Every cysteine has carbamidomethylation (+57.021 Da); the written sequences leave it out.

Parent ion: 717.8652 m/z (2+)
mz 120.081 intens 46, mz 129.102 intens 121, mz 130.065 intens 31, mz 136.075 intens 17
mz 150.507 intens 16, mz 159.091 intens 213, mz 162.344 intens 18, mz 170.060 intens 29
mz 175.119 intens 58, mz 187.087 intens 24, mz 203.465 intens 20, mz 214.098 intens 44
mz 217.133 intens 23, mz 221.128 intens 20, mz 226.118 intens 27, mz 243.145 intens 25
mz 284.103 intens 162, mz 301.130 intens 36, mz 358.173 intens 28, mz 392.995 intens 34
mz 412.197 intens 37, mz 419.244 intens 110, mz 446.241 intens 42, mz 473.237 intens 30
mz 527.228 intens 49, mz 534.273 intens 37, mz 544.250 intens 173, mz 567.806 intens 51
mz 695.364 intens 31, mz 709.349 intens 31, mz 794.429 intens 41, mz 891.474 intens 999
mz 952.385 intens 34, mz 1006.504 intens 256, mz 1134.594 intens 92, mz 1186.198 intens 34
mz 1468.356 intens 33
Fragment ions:
- 175.12: y1 +R
- 419.24: y3 +MI
- 534.27: y4 +D
- 794.43: y6 +FL
- 891.47: y7 +P
- 446.24: y7++
- 1006.50: y8 +D
- 1134.59: y9 +K
- 567.81: y9++
- 301.13: b2 +WN
- 544.25: b4 +KD
- 284.10: b2-NH3
- 412.20: b3-NH3
- 527.23: b4-NH3
- 709.35: p-NH3++
- 243.15: int NK
- 358.17: int NKD
- 473.24: int DPFL
- 120.08: imm(F)
- 159.09: imm(W)
Candidates, best first:
* WNKDPFLDMIR 99%
Modifications: none
Elemental formula: C66H99N17O17S
Calculated mass: 1433.7126 Da
Precursor mass error: +2.3 ppm
Intensity explained: 82%
Source protein: Protein WFDC9 (WFDC9, Q8NEX5)
Residues: 26-36
Organism: Homo sapiens
Measured neutral mass: 1433.716 Da
Residues the ladder does not order: W1-N2, F6-L7, M9-I10

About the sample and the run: Sample: Homo sapiens. Fragmentation technique: HCD.